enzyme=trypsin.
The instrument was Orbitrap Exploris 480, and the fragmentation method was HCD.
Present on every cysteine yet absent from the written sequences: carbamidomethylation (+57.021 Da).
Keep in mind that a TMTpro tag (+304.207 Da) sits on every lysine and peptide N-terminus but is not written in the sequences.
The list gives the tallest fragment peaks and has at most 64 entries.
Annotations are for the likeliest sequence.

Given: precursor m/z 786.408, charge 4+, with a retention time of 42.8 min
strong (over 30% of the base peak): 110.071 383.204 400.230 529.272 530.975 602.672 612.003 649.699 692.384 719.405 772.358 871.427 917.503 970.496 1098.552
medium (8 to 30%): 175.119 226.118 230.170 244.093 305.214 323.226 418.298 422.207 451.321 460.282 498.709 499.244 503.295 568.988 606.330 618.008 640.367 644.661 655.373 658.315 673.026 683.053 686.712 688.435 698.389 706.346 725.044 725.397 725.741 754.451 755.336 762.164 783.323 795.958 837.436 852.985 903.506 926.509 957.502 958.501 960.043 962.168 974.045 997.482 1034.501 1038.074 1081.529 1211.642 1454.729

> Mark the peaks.
y1 175.119, int. PQ 226.118, int. NE 244.093, cleaved tag 305.214, y3-NH3 383.204, y3 400.230, b6+++ 460.282, b7+++ 503.295, y4 529.272, b10+++ 644.661, y5 658.315, b12+++ 725.044, y6-NH3 755.336, y6 772.358, b8-H3PO4++ 795.958, b9-H3PO4++ 852.985, y7 871.427, b10-H3PO4++ 917.503, y8 970.496, b11-H3PO4++ 974.045, b12-H3PO4++ 1038.074, y9-NH3 1081.529, y9 1098.552, y10 1211.642, y12 1454.729

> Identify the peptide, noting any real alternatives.
#1 RQVEKEET[Phospho]NEIQVVNEEPQR, probability 99%

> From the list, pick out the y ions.
y1, y3, y4, y5, y6, y7, y8, y9, y10 and y12.

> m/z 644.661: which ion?
Peak m/z 644.661 -> b10+++: the first 10 residues (RQVEKEETNE), charge 3+.